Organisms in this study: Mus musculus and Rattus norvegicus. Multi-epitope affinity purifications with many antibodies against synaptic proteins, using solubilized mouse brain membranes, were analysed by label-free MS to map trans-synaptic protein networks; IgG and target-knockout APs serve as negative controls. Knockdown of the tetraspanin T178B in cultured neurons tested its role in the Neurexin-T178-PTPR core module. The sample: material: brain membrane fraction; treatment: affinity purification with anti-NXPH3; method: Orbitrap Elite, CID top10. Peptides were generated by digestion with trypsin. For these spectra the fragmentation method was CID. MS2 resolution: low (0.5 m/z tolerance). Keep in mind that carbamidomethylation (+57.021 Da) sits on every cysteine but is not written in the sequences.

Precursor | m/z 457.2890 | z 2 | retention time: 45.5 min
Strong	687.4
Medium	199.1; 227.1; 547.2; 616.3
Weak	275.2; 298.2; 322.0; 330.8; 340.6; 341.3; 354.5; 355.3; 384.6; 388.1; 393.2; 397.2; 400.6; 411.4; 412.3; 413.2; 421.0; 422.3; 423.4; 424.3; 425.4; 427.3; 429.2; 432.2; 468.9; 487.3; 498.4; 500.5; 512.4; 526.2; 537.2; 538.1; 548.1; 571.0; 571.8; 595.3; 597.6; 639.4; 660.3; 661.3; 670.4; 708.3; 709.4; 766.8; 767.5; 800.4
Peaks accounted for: y4 388.1 | y6 +LD 616.3 | y7 +A 687.4 | y8 +I 800.4 | b2 +LI 227.1 | b3 +A 298.2 | b4 +L 411.4 | b8 767.5 | a2 199.1
Sequences that fit:
* LIALDAVAK (99%)
Mods: none
Elemental formula: C42H76N10O12
Precursor error: -1.1 ppm
Bonds covered: 6 of 8
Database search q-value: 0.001
Protein: Arylacetamide deacetylase-like 2 (Aadacl2, A0ABK0LSL4)
Residues: 33-41
Species: Rattus norvegicus
Observed mass: 912.563 Da